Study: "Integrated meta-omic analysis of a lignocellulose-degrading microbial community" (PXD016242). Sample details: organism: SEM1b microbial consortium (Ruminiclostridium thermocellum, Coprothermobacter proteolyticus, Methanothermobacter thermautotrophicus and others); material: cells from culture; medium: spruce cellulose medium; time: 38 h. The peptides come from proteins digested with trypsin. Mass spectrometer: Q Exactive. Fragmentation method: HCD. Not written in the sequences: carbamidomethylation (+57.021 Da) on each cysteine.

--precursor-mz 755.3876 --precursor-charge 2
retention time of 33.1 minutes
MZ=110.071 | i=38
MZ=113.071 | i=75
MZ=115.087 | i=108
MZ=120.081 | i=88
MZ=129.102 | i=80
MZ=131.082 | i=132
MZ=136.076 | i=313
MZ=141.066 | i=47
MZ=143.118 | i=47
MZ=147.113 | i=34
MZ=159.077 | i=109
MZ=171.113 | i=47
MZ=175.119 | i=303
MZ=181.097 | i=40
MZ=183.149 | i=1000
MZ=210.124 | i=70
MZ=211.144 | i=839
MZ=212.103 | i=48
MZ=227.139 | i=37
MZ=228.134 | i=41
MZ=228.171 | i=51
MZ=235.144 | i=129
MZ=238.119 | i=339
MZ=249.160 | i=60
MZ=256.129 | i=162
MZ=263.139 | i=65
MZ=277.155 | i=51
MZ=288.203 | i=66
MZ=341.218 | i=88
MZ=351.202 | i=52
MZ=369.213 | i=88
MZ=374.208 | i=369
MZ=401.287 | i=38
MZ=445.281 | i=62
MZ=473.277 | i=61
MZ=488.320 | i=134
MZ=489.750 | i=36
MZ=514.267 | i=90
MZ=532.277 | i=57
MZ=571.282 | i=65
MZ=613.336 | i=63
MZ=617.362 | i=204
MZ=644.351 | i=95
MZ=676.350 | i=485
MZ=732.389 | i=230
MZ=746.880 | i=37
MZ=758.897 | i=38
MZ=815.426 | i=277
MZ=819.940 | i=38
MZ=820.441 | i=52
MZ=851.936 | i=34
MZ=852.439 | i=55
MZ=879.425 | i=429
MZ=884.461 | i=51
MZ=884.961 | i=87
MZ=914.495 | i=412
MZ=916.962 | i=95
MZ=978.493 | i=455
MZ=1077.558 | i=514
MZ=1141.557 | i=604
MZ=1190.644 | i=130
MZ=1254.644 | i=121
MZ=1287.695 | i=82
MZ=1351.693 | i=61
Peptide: GTPLYVM(ox)DESLIR (prob. 99%)
PTMs: oxidation on M7
Molecular formula: C66H108N16O22S
Monoisotopic mass: 1508.7545 Da
Precursor mass error: +4.1 ppm
Explained intensity: 87%
Bond coverage: 11 of 12
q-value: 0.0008
Source protein: Diaminopimelate decarboxylase (lysA, A3DD89)
Location: 30-42
Organism: Acetivibrio thermocellus
Observed mass: 1508.761 Da
Matched peaks: 131.082: a2; 136.076: Imm-Y; 141.066: b2-H2O; 159.077: b2; 175.119: y1; 183.149: PL-CO internal; 211.144: PL internal; 228.134: a3; 235.144: YV-CO internal; 238.119: b3-H2O; 249.160: LY-CO internal; 256.129: b3; 263.139: YV internal; 277.155: LY internal; 288.203: y2; 341.218: a4; 351.202: b4-H2O; 369.213: b4; 374.208: PLY internal; 401.287: y3; 473.277: PLYV internal; 488.320: y4; 489.750: y8++; 514.267: b5-H2O; 532.277: b5; 571.282: y9++; 613.336: b6-H2O; 617.362: y5; 644.351: y11-CH4SO++; 676.350: y11++; 732.389: y6; 815.426: y7-CH4SO; 879.425: y7; 914.495: y8-CH4SO; 978.493: y8; 1077.558: y9-CH4SO; 1141.557: y9; 1190.644: y10-CH4SO; 1254.644: y10; 1287.695: y11-CH4SO; 1351.693: y11